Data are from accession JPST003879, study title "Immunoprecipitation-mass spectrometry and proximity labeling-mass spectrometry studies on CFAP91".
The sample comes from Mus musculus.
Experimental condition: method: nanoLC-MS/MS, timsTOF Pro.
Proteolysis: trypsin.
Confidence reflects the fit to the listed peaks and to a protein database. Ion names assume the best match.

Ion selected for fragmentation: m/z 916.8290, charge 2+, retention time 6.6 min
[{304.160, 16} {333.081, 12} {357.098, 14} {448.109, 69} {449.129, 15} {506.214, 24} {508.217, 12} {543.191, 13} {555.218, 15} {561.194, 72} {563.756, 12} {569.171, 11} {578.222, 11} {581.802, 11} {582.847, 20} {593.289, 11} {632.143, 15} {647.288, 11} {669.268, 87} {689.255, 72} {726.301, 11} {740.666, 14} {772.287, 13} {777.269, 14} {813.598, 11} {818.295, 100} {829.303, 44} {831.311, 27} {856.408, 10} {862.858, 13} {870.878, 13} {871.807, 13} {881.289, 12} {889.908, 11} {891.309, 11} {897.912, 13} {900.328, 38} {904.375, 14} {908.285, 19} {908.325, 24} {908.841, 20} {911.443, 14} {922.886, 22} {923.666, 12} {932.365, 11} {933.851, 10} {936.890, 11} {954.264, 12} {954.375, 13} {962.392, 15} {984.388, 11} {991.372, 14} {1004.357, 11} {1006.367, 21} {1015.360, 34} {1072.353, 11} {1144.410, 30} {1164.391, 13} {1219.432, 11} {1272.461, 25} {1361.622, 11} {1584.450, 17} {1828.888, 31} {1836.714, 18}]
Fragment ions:
mz,ion
506.214,y4
669.268,y5 +Y
829.303,y6 +C(+57.02)
900.328,y7 +A
1015.360,y8 +D
1144.410,y9 +E
1272.461,y10 +Q
333.081,b2 +(+57.02)-DC(+57.02)
448.109,b3 +D
561.194,b4 +L
689.255,b5 +Q
818.295,b6 +E
1004.357,b8 +DA
1164.391,b9 +C(+57.02)
543.191,b4-H2O
908.325,precursor-NH3^2+
Top hit: (+57.02)-DC(+57.02)DLQEDAC(+57.02)YNC(+57.02)GR, strong
Formula: C69H105N23O30S3
Calculated mass: 1831.6560 Da
Precursor error: -6.8 ppm
Matched intensity: 50%
Cleavages seen: 9 of 13
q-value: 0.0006
Precursor neutral mass: 1831.643 Da
Order not shown by the fragments: D1-C2, N11-R14